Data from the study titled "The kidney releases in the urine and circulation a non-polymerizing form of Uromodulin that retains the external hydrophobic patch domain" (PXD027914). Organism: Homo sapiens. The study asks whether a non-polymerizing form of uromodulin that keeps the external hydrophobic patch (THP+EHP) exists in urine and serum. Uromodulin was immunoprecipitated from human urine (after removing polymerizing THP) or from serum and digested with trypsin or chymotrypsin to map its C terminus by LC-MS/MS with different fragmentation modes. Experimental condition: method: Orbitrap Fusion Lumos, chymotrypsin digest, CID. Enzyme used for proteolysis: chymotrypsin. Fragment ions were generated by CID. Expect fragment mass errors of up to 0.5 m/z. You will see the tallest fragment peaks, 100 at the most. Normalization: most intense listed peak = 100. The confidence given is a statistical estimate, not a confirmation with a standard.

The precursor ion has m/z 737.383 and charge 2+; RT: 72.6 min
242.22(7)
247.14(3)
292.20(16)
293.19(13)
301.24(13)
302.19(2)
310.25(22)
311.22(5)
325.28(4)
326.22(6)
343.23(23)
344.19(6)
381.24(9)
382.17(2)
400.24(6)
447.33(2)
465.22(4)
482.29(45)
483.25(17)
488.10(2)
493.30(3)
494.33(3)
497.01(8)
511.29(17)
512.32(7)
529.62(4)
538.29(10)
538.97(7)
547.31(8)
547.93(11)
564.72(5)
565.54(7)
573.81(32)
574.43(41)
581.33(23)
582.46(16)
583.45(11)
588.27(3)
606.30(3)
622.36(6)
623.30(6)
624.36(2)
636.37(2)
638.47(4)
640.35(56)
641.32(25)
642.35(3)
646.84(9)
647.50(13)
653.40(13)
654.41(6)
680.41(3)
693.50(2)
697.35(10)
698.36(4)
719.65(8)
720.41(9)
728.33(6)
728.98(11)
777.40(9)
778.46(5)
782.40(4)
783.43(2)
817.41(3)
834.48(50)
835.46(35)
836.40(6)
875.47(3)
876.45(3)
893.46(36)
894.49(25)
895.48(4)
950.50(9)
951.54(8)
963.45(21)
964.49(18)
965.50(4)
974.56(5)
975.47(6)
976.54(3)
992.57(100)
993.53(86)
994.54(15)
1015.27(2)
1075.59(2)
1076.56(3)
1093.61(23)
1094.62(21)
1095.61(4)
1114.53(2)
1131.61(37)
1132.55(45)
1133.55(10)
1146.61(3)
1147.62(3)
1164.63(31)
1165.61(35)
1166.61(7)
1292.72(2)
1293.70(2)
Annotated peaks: b(10) at 992.57; b(6) at 640.35; y(8) at 834.48; y(4) at 482.29; y(11) at 1131.61; b(9) at 893.46; y(8) isotope at 835.46; b(12) at 1164.63; b(6) isotope at 641.32; b(9) isotope at 894.49; y(5) at 581.33; b(11) at 1093.61; b(3) at 343.23; y(2) at 310.25; y(9) at 963.45; b(5) at 511.29; y(4) isotope at 483.25; y(2)-H2O at 292.20; b(7) at 697.35; y(7) at 777.40; y(3) at 381.24; b(2) at 242.22; b(5) isotope at 512.32; b(6)-NH3 at 623.30; b(3)-NH3 at 326.22; b(6)-H2O at 622.36; b(10)-NH3 at 975.47; y(7) isotope at 778.46; b(10)-H2O at 974.56; b(7) isotope at 698.36; b(3)-H2O at 325.28; y(4)-NH3 at 465.22; b(12)-NH3 at 1147.62; b(5)-NH3 at 494.33; b(9)-NH3 at 876.45; b(5)-H2O at 493.30; b(9)-H2O at 875.47; b(12)-H2O at 1146.61; b(10)-NH3 isotope at 976.54; b(11)-NH3 at 1076.56; y(8)-NH3 at 817.41; b(11)-H2O at 1075.59; y(3) isotope at 382.17; b(13) at 1292.72; b(6)-NH3 isotope at 624.36; y(11)-NH3 at 1114.53
Ranking:
  QITPAEGPVVTAQY | 0.99
Calculated monoisotopic mass: 1472.7511 Da
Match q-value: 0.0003
Protein match: Kininogen-1 (KNG1, P01042)
Protein positions: 127-140
Measured neutral mass: 1472.751 Da